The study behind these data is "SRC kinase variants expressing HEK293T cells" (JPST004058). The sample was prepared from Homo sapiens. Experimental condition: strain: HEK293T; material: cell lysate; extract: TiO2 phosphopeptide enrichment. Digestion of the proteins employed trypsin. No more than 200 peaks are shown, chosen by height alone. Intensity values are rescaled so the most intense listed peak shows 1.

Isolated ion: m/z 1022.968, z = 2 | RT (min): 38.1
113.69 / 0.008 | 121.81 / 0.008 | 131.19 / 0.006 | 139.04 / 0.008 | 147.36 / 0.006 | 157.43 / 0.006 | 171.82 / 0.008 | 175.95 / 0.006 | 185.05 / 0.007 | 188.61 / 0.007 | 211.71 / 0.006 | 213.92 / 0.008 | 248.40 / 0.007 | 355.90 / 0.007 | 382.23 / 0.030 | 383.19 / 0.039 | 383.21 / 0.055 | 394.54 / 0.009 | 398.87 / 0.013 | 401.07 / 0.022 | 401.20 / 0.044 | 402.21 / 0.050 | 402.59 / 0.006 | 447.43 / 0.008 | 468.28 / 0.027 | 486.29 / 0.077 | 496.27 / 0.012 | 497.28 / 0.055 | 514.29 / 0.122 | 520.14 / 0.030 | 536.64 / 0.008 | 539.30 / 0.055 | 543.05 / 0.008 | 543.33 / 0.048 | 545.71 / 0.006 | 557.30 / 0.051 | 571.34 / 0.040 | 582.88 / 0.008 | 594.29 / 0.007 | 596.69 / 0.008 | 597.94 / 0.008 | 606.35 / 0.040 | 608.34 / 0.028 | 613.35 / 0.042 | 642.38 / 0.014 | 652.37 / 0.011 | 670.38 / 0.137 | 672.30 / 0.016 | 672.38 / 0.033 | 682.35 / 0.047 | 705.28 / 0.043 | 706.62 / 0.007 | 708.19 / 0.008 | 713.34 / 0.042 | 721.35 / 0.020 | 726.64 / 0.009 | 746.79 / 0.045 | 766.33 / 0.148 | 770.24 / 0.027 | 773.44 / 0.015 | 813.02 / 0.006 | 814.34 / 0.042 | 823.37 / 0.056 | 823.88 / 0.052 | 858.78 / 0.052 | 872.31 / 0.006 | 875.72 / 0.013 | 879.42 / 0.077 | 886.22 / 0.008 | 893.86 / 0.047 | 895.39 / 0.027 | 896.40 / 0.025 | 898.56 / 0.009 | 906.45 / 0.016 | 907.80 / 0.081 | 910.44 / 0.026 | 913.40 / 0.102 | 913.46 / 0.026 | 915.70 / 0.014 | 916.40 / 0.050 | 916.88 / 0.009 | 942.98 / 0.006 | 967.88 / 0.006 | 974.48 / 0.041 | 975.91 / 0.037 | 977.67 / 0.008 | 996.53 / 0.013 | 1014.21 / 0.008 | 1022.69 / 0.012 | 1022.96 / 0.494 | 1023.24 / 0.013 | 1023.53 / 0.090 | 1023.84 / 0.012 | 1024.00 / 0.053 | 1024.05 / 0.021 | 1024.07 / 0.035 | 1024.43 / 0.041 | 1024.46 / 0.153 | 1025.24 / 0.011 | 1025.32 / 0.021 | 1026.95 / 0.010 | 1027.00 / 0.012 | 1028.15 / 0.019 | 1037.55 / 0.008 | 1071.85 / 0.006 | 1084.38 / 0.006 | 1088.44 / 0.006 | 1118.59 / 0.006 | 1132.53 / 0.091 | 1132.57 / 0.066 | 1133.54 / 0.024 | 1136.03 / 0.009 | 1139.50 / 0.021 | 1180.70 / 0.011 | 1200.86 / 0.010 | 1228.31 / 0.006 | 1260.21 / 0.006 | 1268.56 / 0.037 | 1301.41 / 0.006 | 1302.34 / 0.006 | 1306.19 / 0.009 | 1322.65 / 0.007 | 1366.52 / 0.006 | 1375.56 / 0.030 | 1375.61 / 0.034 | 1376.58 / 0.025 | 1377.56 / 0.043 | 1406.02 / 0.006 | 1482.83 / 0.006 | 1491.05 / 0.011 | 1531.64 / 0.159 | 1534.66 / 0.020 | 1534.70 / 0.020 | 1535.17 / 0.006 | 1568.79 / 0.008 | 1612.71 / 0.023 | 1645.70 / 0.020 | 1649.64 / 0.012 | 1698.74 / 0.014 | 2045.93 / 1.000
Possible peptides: {"AESLIGVY(ph)PEQGDC(cam)VISK": "90%"}
PTMs: phosphorylation on Y8 and carbamidomethylation on C14
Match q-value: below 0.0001
Protein match: Structural maintenance of chromosomes protein 1A (SMC1A, Q14683)
Position in protein: 1197-1214
Measured neutral mass: 2043.921 Da
Order not fixed by the main ion series: A1-S3, G6-V7, P9-E10, Q11-G12, D13-V15, I16-K18
Interpreted peaks:
383.19 b4-H2O
401.20 b4
486.29 a5
496.27 b5-H2O
514.29 b5
642.38 a7
652.37 b7-H2O
670.38 b7
721.35 y6
766.33 y13++
879.42 y15++
895.39 b8-H2O
896.40 b8-H2O M+1
906.45 y8
913.40 b8
1022.96 precursor++
1132.53 y10
1133.54 y10 M+1
1139.50 b10
1375.56 y11
1531.64 y13
1698.74 b15